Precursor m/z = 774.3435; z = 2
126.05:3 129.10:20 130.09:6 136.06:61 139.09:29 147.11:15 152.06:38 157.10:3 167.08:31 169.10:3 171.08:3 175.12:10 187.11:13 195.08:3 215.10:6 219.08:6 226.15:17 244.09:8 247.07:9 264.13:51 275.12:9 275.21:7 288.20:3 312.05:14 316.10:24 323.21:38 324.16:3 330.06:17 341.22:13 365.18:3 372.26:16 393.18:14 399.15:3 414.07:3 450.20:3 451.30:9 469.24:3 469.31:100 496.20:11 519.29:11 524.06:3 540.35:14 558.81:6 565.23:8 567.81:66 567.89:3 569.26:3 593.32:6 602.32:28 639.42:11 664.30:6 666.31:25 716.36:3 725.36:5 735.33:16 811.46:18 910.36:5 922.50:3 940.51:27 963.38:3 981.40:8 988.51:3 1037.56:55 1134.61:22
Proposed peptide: DMS(ph)PPEGDVAPPKK [0.99]
Modified residues: phosphorylation on S3
Monoisotopic mass: 1546.6739 Da
Intensity explained: 60%
Cleavages seen: 11 of 13
Protein match: Capping protein inhibiting regulator of actin like (Cracdl, E9Q3M9)
Annotation:
126.05 3 unassigned
129.10 20 y1-H2O
130.09 6 y1-NH3
136.06 61 unassigned
139.09 29 unassigned
147.11 15 y1
152.06 38 unassigned
157.10 3 unassigned
167.08 31 unassigned
169.10 3 internal AP
171.08 3 unassigned
175.12 10 unassigned
187.11 13 internal DV-CO
195.08 3 unassigned
215.10 6 internal DV
219.08 6 a2
226.15 17 internal PK
244.09 8 unassigned
247.07 9 b2
264.13 51 unassigned
275.12 9 unassigned
275.21 7 y2
288.20 3 unassigned
312.05 14 unassigned
316.10 24 b3-H3PO4
323.21 38 internal PPK
324.16 3 internal PPE
330.06 17 unassigned
341.22 13 unassigned
365.18 3 unassigned
372.26 16 y3
393.18 14 unassigned
399.15 3 internal PEGD
414.07 3 b3
450.20 3 unassigned
451.30 9 y4-H2O
469.24 3 unassigned
469.31 100 y4
496.20 11 internal PPEGD
519.29 11 y10 2+
524.06 3 unassigned
540.35 14 y5
558.81 6 y11-H2O 2+
565.23 8 unassigned
567.81 66 y11 2+
567.89 3 unassigned
569.26 3 internal PEGDVA
593.32 6 unassigned
602.32 28 y12-H3PO4 2+
639.42 11 y6
664.30 6 unassigned
666.31 25 unassigned
716.36 3 unassigned
725.36 5 p-H3PO4 2+
735.33 16 unassigned
811.46 18 y8
910.36 5 b9-H3PO4
922.50 3 y9-H2O
940.51 27 y9
963.38 3 unassigned
981.40 8 b10-H3PO4
988.51 3 unassigned
1037.56 55 y10
1134.61 22 y11

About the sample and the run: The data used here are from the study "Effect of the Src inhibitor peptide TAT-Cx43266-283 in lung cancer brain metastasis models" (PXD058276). Origin (species): Mus musculus. Sample conditions: extract: phosphopeptides (titanium dioxide enrichment). The digest was prepared with trypsin. Acquired on Q Exactive.